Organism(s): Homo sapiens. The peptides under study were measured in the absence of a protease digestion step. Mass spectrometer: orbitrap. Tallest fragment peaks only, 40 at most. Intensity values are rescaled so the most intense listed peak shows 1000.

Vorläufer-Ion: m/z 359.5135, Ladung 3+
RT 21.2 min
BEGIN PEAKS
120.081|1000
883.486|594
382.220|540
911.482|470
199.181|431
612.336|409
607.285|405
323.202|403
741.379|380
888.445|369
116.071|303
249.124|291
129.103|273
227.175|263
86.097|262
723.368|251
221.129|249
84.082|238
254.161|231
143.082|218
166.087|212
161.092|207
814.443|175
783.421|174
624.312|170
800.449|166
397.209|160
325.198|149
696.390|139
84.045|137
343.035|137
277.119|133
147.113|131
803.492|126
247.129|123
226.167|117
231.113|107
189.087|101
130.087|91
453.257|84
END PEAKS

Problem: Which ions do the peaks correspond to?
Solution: 84.05 (imm. E-H2O); 84.08 (imm. K-NH3); 120.08 (imm. F); 129.10 (y1-H2O+); 130.09 (y1-NH3+); 147.11 (y1+); 161.09 (a2+); 189.09 (b2+); 397.21 (y3+); 612.34 (y5+); 723.37 (y6-H2O+); 741.38 (y6+); 888.45 (y7+)

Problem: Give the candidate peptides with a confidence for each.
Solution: {"STFESKSYK": 0.99}

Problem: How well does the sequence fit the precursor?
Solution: m/z (calc) = 359.5135; error = +0.1 ppm.